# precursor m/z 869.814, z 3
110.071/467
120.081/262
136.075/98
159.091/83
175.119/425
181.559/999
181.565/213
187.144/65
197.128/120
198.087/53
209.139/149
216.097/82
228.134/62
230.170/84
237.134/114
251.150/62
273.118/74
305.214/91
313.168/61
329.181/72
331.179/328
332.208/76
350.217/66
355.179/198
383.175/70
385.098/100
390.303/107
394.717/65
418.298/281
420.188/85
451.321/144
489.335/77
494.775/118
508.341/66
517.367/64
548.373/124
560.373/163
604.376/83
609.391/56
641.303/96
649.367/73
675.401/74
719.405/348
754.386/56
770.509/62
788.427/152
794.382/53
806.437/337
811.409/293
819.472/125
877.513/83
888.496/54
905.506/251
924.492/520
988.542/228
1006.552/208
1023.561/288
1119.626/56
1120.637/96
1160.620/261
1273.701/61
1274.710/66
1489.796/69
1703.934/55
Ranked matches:
1. [+304.2071]-IWDSVTLNTLHVIGIGFFDR (secure)
Modified residues: a TMTpro tag on the N-terminus; Elemental formula: C116[13C]7H188N28[15N]2O32; Explained intensity: 61%; Bonds covered: 15 of 19; Protein match: Echinoderm microtubule-associated protein-like 1 (EML1, O00423); Position in protein: 307-326; Species: Homo sapiens; Observed mass: 2606.420 Da; Order not fixed by the main ion series: N8-T9, G16-D19
Assignments: {"y1": 175.119, "y5": 641.303, "y6": 754.386, "y7": 811.409, "y8": 924.492, "y9": 1023.561, "y10": 1160.620, "y11": 1273.701, "b1": 418.298, "b2": 604.376, "b3": 719.405, "b4": 806.437, "b5": 905.506, "b6": 1006.552, "b7": 1119.626, "y2-NH3": 273.118, "y3-NH3": 420.188, "y7-NH3": 794.382, "b4-H2O": 788.427, "b6-H2O": 988.542, "a1": 390.303, "a5": 877.513, "int. NT-H2O": 198.087, "int. HV-CO": 209.139, "int. NT": 216.097, "int. LN": 228.134, "int. HV": 237.134, "int. LH": 251.150, "int. TLN": 329.181, "int. LHV": 350.217, "immonium H": 110.071, "immonium F": 120.081, "immonium W": 159.091, "tag ion": 305.214, "y11 iso1": 1274.710}

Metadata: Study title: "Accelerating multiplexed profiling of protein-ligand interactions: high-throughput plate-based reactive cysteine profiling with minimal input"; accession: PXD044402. The biological material was derived from Homo sapiens. HEK293T lysate (10–20 µg) treated with compounds (50 µM, 1 h), DBIA probe labelling, SP3 one-pot digestion (Lys-C/trypsin), TMT 18-plex labelling, streptavidin enrichment of probe-labelled cysteine peptides, fractionation, Orbitrap Eclipse LC-MS/MS. The protein sample was treated with trypsin for digestion. Measured on Orbitrap Eclipse (HCD).